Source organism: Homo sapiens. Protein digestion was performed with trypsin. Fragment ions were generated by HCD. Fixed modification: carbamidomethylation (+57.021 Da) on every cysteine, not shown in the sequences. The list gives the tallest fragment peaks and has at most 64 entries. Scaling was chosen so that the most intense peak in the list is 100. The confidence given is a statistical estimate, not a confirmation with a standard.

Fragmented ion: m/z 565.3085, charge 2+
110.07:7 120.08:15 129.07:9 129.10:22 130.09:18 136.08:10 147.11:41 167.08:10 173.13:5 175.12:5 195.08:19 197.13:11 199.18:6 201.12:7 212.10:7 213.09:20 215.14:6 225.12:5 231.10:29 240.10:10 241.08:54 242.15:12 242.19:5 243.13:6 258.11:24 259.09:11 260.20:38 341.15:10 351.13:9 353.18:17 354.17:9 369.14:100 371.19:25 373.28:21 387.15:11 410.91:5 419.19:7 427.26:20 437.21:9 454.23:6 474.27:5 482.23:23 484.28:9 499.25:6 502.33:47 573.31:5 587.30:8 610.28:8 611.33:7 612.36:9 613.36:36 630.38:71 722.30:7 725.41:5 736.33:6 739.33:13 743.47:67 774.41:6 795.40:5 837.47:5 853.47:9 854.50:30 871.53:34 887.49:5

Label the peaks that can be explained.
147.11 = y1 | 260.20 = y2 | 373.28 = y3 | 502.33 = y4 | 630.38 = y5 | 743.47 = y6 | 871.53 = y7 | 259.09 = b2 | 387.15 = b3 | 129.10 = y1-H2O | 130.09 = y1-NH3 | 242.19 = y2-H2O | 613.36 = y5-NH3 | 854.50 = y7-NH3 | 241.08 = b2-H2O | 369.14 = b3-H2O | 482.23 = b4-H2O | 610.28 = b5-H2O | 739.33 = b6-H2O | 231.10 = a2 | 215.14 = internal Q[+0.9840]I-CO | 240.10 = internal EQ-H2O | 242.15 = internal QL | 243.13 = internal Q[+0.9840]I | 258.11 = internal EQ | 353.18 = internal EQL-H2O | 371.19 = internal EQL | 484.28 = internal LQQ[+0.9840]I | 499.25 = internal EQLQ

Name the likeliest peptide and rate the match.
EEQLQQ[+0.9840]ILK [very high]

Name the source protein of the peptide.
CDK-activating kinase assembly factor MAT1 (MNAT1, P51948), residues 168 to 176.

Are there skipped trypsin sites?
Missed cleavages: none.

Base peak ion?
m/z 369.14 is b3-H2O: the first 3 residues (EEQ), charge 1+ after loss of water.